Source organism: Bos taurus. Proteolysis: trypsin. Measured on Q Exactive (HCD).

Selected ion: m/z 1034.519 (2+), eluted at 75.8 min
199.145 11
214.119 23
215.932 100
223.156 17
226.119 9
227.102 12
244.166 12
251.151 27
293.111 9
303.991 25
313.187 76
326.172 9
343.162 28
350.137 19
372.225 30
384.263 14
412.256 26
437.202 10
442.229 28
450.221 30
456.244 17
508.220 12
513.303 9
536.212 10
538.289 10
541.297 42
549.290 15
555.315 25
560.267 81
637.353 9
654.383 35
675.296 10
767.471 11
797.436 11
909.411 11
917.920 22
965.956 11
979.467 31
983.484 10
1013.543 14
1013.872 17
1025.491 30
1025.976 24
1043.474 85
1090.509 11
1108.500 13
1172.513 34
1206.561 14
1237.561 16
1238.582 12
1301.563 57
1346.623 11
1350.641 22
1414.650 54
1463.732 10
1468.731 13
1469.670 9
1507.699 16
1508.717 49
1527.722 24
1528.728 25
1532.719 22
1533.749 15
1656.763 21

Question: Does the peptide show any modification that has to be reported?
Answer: Yes, namely oxidation on M11.

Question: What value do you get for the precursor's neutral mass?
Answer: Neutral mass = 2 × (m/z − 1.00728) = 2067.023 Da.

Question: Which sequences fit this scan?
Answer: VVNVEIIEEPM(ox)SYVSSEK
Chance of being right: 90%
Other candidates: n/a

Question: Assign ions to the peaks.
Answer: 1043.474 y(9) | 313.187 b(3) | 1301.563 y(11) | 1414.650 y(12) | 541.297 b(5) | 654.383 b(6) | 1172.513 y(10) | 450.221 y(4) | 1025.491 prec-18^2 | 343.162 internal NVE | 442.229 internal VNVE | 412.256 b(4) | 1528.728 y(13) isotope | 1527.722 y(13) | 1350.641 y(12)-64 | 1656.763 y(14) | 456.244 internal NVEI | 1237.561 y(11)-64 | 549.290 y(5) | 384.263 a(4) | 767.471 b(7) | 199.145 b(2) | 1463.732 y(13)-64 | 437.202 internal SYVS | 513.303 a(5) | 637.353 b(6)-17

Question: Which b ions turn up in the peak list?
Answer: b2, b3, b4, b5, b6 and b7.

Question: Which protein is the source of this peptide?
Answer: Synemin (SYNM, E1BIS6), residues 810 to 827.